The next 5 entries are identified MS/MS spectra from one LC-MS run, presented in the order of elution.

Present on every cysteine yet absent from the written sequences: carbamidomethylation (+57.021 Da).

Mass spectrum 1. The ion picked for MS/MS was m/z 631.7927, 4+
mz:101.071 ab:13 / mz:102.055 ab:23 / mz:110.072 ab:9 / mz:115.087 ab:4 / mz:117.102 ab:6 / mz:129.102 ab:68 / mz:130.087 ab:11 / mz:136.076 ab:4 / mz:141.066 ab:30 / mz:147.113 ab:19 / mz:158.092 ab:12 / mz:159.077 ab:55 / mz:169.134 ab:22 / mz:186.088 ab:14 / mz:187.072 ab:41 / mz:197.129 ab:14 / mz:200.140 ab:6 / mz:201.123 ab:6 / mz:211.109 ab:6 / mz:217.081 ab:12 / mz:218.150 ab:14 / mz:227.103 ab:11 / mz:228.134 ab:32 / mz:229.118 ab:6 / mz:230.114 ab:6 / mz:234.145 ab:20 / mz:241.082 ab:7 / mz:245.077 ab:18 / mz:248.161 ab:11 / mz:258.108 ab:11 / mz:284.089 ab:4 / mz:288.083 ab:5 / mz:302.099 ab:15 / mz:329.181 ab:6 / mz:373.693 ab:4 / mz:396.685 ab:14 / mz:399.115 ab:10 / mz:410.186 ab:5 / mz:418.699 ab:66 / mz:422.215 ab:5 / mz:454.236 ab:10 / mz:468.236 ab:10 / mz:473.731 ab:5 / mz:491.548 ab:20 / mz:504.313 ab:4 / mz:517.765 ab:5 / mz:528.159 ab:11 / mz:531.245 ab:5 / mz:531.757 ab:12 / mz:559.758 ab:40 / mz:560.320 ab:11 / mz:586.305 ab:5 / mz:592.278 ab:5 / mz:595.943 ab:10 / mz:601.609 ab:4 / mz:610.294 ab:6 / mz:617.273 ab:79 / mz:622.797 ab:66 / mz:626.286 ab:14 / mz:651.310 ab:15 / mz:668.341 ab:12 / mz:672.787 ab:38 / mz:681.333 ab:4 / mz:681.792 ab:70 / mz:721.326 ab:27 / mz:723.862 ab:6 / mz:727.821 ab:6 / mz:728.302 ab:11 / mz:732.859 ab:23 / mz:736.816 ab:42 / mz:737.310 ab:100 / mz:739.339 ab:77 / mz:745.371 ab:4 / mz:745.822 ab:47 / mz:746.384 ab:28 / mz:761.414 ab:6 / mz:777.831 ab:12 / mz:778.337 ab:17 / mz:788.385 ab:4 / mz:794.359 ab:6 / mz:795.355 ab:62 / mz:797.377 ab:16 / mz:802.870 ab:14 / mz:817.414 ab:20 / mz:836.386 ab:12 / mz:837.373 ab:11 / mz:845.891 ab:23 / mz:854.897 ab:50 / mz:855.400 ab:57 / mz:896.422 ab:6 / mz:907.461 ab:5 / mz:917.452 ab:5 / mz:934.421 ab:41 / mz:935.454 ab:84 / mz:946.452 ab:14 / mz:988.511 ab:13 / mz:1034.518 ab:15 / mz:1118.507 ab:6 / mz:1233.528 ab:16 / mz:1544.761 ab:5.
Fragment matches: 101.071 imm(Q), 102.055 imm(E), 110.072 imm(H), 129.102 y1-H2O, 130.087 y1-NH3, 147.113 y1, 158.092 a2, 159.077 GE-CO internal, 169.134 PV-CO internal, 186.088 b2, 187.072 GE internal, 197.129 PV internal, 200.140 y2-H2O, 201.123 y2-NH3, 217.081 EN[Deamidated]-CO internal, 218.150 y2, 227.103 EP internal, 228.134 VQ internal, 230.114 QE-CO internal, 245.077 EN[Deamidated] internal, 258.108 QE internal, 284.089 EN[Deamidated]G-H2O internal, 288.083 N[Deamidated]GD internal, 302.099 EN[Deamidated]G internal, 329.181 y3-H2O, 373.693 y7^2, 410.186 b8-NH3^2, 418.699 b8^2, 422.215 b4, 468.236 b9^2, 473.731 y9^2, 517.765 b10^2, 531.245 y10^2, 559.758 y11^2, 560.320 y5, 592.278 b6-H2O, 595.943 y17^3, 610.294 b6, 617.273 y12^2, 672.787 y13-H2O^2, 681.792 y13^2, 721.326 b7-H2O, 736.816 y14-H2O^2, 737.310 y14-NH3^2, 739.339 b7, 745.822 y14^2, 746.384 y7, 795.355 y15^2, 817.414 y8, 836.386 b8, 907.461 a9, 917.452 b9-H2O, 935.454 b9, 946.452 y9, 1034.518 b10, 1118.507 y11, 1233.528 y12
Sequence: NAVHSTEPVVQEN[Deamidated]GDEAGEGREAK
Posterior probability: 99%

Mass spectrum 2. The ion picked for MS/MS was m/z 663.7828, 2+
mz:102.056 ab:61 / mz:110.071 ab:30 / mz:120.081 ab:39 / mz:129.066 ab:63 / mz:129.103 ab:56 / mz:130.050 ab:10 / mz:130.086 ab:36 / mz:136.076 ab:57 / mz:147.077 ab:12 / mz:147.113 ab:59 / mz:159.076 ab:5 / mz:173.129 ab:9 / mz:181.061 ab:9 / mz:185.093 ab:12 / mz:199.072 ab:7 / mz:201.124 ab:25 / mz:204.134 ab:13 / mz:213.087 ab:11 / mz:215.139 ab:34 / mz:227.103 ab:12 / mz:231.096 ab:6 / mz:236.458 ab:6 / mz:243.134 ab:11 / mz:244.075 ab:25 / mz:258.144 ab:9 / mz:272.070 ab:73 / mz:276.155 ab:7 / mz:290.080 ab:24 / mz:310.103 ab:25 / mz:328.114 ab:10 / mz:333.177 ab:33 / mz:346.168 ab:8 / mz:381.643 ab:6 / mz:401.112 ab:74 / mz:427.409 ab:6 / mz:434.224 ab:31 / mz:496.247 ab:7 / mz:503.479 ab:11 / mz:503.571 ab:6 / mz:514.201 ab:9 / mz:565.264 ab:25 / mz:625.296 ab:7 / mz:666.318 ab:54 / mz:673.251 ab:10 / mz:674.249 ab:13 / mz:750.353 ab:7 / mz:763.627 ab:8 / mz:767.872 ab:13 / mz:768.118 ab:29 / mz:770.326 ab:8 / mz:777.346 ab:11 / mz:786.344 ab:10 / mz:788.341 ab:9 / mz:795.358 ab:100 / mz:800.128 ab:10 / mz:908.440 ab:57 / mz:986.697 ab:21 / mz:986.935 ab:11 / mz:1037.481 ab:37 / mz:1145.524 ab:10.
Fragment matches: 102.056 a1, 129.103 y1-H2O, 130.086 y1-NH3, 147.113 y1, 159.076 TG internal, 213.087 ET-H2O internal, 215.139 EL-CO internal, 231.096 ET internal, 243.134 EL internal, 258.144 y2-H2O, 272.070 b2-H2O, 276.155 y2, 290.080 b2, 333.177 y3, 401.112 b3-H2O, 434.224 y4, 514.201 b4-H2O, 565.264 y5, 666.318 y6, 777.346 y7-H2O, 795.358 y7, 908.440 y8, 1037.481 y9
Sequence: ECELETMTGEK
Posterior probability: 99%

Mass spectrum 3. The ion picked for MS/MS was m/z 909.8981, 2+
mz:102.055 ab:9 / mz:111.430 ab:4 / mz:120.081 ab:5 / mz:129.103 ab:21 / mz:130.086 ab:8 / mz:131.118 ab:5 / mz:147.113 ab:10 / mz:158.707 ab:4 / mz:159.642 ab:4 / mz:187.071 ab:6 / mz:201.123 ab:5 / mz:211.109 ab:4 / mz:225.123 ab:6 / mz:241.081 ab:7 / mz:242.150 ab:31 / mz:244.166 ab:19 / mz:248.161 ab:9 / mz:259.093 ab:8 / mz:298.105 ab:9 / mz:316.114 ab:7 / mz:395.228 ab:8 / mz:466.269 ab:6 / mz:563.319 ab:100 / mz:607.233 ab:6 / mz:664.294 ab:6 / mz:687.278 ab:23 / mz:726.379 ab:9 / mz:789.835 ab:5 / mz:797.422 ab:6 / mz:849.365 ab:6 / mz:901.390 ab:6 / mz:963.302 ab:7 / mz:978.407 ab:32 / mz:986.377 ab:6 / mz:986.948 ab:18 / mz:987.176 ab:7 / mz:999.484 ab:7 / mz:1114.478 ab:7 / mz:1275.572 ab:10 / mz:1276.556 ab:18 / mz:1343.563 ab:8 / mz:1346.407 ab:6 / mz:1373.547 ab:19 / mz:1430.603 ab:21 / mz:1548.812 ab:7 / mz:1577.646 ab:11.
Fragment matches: 120.081 imm(F), 129.103 y1-H2O, 130.086 y1-NH3, 147.113 y1, 187.071 DA internal, 225.123 b2-NH3, 242.150 b2, 248.161 y2, 395.228 y3, 466.269 y4, 563.319 y5, 687.278 b6-H2O, 726.379 y6, 797.422 y7, 901.390 prec-NH3^2, 999.484 y9, 1343.563 y12, 1430.603 y13, 1577.646 y14
Sequence: LQM[Oxidation]SNDDSDAYPAFTK
Posterior probability: 99%

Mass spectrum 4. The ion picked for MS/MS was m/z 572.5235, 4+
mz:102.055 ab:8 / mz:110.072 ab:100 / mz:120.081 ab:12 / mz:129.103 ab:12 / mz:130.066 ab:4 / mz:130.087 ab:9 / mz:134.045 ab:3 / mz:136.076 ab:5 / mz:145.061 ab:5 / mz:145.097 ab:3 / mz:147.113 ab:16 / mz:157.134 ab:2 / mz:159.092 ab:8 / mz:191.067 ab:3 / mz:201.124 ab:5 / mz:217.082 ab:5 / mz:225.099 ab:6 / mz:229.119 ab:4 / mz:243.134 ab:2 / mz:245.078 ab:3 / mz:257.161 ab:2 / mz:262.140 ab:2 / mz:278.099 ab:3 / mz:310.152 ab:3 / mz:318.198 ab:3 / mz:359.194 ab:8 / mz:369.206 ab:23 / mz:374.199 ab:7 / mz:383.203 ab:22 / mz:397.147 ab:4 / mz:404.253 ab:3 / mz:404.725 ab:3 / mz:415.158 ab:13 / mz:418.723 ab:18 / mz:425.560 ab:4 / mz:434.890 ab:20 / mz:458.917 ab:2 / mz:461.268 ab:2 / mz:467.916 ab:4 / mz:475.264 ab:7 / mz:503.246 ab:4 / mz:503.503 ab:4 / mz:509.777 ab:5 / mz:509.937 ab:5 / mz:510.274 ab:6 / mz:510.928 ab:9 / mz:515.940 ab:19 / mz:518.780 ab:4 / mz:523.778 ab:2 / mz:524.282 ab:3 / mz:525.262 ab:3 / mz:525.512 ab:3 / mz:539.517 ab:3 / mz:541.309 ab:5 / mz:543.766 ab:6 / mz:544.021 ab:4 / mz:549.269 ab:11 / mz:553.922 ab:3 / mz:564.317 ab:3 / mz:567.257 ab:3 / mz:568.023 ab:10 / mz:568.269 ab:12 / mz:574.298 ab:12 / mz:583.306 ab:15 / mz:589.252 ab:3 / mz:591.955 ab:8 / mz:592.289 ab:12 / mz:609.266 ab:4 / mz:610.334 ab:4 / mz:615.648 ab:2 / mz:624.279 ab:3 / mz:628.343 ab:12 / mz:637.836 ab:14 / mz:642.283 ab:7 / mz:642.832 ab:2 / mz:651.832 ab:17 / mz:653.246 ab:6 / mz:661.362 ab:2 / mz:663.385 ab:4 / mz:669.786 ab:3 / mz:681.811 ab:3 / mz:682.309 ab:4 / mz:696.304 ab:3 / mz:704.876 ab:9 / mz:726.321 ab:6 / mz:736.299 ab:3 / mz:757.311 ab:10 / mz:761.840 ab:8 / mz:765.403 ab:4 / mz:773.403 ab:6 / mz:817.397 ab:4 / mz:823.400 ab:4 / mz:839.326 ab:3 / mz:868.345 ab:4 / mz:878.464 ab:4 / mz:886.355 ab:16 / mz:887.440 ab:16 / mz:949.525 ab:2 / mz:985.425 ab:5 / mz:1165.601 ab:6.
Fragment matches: 102.055 imm(E), 110.072 imm(H), 134.045 y1, 145.061 a2, 191.067 y2, 201.124 IS internal, 217.082 SE internal, 225.099 SH internal, 229.119 VE internal, 245.078 ED internal, 278.099 y3, 374.199 b7-H2O^2, 383.203 b7^2, 397.147 y4-H2O, 415.158 y4, 418.723 b8^2, 434.890 b12^3, 467.916 b13^3, 475.264 b9^2, 509.777 b10-H2O^2, 510.274 b10-NH3^2, 510.928 b14^3, 518.780 b10^2, 524.282 b5-NH3, 541.309 b5, 543.766 y21^4, 544.021 y21^4 iso1, 549.269 b15^3, 553.922 y16^3, 568.023 prec-H2O^4, 568.269 prec-NH3^4, 574.298 b11-H2O^2, 583.306 b11^2, 591.955 b17^3, 592.289 b17^3 iso1, 610.334 b6-H2O, 624.279 y7-H2O, 628.343 b6, 642.283 y7, 642.832 b12-H2O^2, 651.832 b12^2, 669.786 y13^2, 726.321 y14^2, 757.311 y8, 761.840 y15^2, 765.403 b7, 823.400 b15^2, 868.345 y9-H2O, 886.355 y9, 887.440 b17^2, 949.525 b9, 985.425 y10, 1165.601 b11
Sequence: DGRVISHAISEHVEDAGVHSGD
Posterior probability: 99%

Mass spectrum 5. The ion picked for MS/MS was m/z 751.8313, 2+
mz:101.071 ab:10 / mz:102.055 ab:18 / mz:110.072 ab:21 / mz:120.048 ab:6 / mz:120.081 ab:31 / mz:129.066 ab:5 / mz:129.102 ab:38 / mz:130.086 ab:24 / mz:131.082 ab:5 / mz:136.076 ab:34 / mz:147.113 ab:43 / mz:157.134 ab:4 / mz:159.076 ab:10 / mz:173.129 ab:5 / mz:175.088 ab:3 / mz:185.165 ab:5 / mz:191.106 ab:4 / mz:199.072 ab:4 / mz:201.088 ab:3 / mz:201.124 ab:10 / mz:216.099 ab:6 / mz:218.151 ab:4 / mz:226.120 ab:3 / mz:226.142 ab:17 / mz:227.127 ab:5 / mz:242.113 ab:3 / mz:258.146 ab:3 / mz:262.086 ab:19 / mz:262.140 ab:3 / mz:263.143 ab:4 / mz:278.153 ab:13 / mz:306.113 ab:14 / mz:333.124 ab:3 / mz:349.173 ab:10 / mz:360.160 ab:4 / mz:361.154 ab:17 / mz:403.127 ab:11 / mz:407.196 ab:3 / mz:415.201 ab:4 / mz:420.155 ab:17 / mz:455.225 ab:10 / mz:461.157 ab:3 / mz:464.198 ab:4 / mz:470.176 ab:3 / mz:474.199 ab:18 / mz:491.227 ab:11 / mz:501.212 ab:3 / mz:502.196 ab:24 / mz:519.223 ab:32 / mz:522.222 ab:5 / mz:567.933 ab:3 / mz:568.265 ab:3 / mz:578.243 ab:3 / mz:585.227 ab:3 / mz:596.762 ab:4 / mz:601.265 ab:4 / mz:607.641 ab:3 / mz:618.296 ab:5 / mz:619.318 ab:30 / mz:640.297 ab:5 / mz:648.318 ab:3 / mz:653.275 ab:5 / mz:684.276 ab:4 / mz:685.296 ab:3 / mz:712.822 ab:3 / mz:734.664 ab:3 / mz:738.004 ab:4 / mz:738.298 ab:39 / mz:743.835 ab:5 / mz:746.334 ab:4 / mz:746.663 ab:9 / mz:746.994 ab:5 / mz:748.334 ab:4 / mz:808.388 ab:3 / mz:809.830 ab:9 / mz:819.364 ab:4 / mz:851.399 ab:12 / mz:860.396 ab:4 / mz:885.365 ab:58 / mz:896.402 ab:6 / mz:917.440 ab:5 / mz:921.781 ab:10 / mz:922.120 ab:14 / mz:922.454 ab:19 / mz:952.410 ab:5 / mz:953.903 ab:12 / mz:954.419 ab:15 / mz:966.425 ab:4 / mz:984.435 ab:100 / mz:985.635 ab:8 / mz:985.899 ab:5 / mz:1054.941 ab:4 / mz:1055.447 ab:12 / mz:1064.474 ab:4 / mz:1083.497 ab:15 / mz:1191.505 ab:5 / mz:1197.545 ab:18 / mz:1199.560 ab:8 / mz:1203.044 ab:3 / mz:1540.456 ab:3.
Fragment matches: 102.055 imm(E), 120.081 imm(F), 129.102 y1-H2O, 130.086 y1-NH3, 131.082 a2, 147.113 y1, 159.076 b2, 242.113 b3-CH4SO, 262.086 M[Oxidation]N internal, 278.153 y2, 306.113 b3, 333.124 AM[Oxidation]N internal, 361.154 M[Oxidation]NV internal, 403.127 b4-NH3, 407.196 y3, 420.155 b4, 455.225 b5-CH4SO, 491.227 a5, 501.212 b5-H2O, 502.196 b5-NH3, 519.223 b5, 522.222 y4, 601.265 b6-NH3, 618.296 b6, 738.298 y6, 748.334 b7-NH3, 885.365 y7, 917.440 b9-CH4SO, 966.425 y8-H2O, 984.435 y8, 1083.497 y9, 1197.545 y10
Sequence: SAM[Oxidation]NVVFSEDEMK
Posterior probability: 99%

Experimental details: The biological material was derived from Homo sapiens. Sample details: method: Q Exactive, LC-MS/MS. Method used for fragmentation: HCD.